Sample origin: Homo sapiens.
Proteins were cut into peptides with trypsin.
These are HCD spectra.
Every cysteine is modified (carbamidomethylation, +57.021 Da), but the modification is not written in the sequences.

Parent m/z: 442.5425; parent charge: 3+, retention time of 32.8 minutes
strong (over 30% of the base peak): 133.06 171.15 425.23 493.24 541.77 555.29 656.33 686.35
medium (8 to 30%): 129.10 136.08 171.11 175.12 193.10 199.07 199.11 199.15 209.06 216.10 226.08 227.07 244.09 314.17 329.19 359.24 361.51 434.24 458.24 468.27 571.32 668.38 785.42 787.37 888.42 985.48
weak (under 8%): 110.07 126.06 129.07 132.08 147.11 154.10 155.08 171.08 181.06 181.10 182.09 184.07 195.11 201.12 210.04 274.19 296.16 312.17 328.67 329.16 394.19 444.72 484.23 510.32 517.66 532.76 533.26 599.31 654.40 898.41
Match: N(+0.98)QPPTMGMGHVR 0.70 or NQ(+0.98)PPTMGMGHVR 0.25
Localization is not certain.
Measured neutral mass: 1324.606 Da
Peaks accounted for (best match): imm(H) (110.07) | internal PT-CO (171.11) | y1+ (175.12) | internal PT-H2O (181.10) | internal PP (195.11) | internal PT (199.11) | a2+ (216.10) | b2-H2O+ (226.08) | b2-NH3+ (227.07) | b2+ (244.09) | y2+ (274.19) | internal PPT (296.16) | y6++ (328.67) | y9+++ (329.16) | y10+++ (361.51) | y7++ (394.19) | y8++ (444.72) | y4+ (468.27) | y9++ (493.24) | y10-H2O++ (532.76) | y10-H2O++ M+1 (533.26) | y10++ (541.77) | y5+ (599.31) | y6+ (656.33) | y7+ (787.37) | y8+ (888.42) | y9+ (985.48)